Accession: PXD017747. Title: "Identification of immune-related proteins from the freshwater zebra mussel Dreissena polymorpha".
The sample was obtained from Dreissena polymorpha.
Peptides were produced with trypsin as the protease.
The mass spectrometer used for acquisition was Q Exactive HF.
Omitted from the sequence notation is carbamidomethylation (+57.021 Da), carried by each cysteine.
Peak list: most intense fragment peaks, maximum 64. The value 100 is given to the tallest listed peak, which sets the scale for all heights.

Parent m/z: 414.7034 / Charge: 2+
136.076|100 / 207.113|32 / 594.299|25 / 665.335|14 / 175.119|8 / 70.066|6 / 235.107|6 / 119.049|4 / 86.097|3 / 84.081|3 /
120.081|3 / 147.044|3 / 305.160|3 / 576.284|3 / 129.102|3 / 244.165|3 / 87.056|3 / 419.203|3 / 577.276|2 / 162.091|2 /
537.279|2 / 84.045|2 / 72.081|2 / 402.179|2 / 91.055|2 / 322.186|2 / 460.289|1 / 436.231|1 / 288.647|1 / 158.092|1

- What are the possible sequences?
  - YAGTNFR: 0.99

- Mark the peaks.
  87.056 is Imm-N, 120.081 is Imm-F, 136.076 is Imm-Y, 158.092 is y1-NH3+, 175.119 is y1+, 207.113 is a2+, 235.107 is b2+, 288.647 is y5-H2O++, 305.160 is y2-NH3+, 322.186 is y2+, 419.203 is y3-NH3+, 436.231 is y3+, 537.279 is y4+, 576.284 is y5-H2O+, 577.276 is y5-NH3+, 594.299 is y5+, 665.335 is y6+

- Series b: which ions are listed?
  b2.

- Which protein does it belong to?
  Enolase (DPMN_159151, A0A9D4IQG2), residues 424 to 430.